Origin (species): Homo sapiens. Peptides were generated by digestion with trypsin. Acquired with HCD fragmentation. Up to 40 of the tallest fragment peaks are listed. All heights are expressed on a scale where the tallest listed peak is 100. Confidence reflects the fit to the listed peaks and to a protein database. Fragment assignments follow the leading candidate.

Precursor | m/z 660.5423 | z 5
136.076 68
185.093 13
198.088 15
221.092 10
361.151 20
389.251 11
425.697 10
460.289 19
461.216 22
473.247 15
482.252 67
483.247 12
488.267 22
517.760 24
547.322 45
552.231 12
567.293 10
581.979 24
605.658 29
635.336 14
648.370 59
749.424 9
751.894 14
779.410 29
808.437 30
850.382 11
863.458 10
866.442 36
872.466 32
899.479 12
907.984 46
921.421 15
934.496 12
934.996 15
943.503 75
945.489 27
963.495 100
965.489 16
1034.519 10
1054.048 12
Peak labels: 389.251 -> y3 +TLR, 460.289 -> y4 +A, 547.322 -> y5 +S, 648.370 -> y6 +T, 779.410 -> y7 +M, 866.442 -> y8 +S, 963.495 -> y9 +P, 482.252 -> y9^2, 850.382 -> b7, 425.697 -> b7^2, 921.421 -> b8 +A, 461.216 -> b8^2, 517.760 -> b9^2 +L, 567.293 -> b10^2 +V, 945.489 -> y9-H2O, 473.247 -> y9-H2O^2, 899.479 -> b16-H2O^2, 934.996 -> b17-H2O^2, 185.093 -> PS internal, 221.092 -> YG internal, 136.076 -> Y immonium
Peptide matches:
1. EHHFEGIALVEK[Acetyl]ALQAAYGASAPSMTSATLR (very likely, 85%)
PTMs: acetylation on K12
Elemental formula: C145H228N40O46S
Intensity explained: 60%
Protein match: Aldo-keto reductase family 7 member A3 (AKR7A3, O95154)
Residues: 239-269
Precursor neutral mass: 3297.675 Da